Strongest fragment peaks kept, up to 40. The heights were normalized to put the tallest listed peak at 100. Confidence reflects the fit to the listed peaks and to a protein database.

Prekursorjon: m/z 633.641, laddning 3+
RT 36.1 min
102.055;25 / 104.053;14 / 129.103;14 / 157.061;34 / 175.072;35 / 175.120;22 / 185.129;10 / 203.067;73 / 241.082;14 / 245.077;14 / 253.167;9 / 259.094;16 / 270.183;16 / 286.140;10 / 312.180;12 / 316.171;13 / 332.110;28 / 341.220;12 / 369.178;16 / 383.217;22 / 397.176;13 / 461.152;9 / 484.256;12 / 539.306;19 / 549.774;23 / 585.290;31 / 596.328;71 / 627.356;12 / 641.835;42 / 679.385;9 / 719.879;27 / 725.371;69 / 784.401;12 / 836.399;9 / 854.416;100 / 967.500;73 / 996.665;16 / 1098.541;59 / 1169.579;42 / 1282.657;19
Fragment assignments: 175.120: y1 +R | 312.180: y2 +H | 383.217: y3 +A | 539.306: y5 +GV | 596.328: y6 +G | 725.371: y7 +E | 854.416: y8 +E | 967.500: y9 +L | 484.256: y9^2 | 1098.541: y10 +M | 549.774: y10^2 | 1169.579: y11 +A | 585.290: y11^2 | 1282.657: y12 +L | 641.835: y12^2 | 719.879: y14^2 +GV | 784.401: y15^2 +E | 203.067: b2 +SD | 332.110: b3 +E | 461.152: b4 +E | 836.399: y8-H2O | 175.072: a2 | 185.129: internal LA | 241.082: internal EE-H2O | 245.077: internal DE | 259.094: internal EE | 270.183: internal GVL | 286.140: internal EGV | 316.171: internal LAM | 341.220: internal GVLA | 102.055: immonium E | 104.053: immonium M
Best match: SDEEGVLAMLEEGGVAHR (99%)
Formula: C78H127N23O30S | Calculated monoisotopic mass: 1897.8840 Da | Bond coverage: 14 of 17 | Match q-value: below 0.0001 | Organism: Nitratidesulfovibrio vulgaris

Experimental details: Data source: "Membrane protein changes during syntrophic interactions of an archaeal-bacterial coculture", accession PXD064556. Organisms in this study: Nitratidesulfovibrio vulgaris str. Hildenborough and Methanococcus maripaludis S2. Sample details: material: whole cells; medium: CCMA medium, anaerobic, 37 °C; time: stationary phase. The protein sample was treated with trypsin for digestion. The peptide ions were fragmented by HCD; the mass spectrometer was Orbitrap Exploris 480.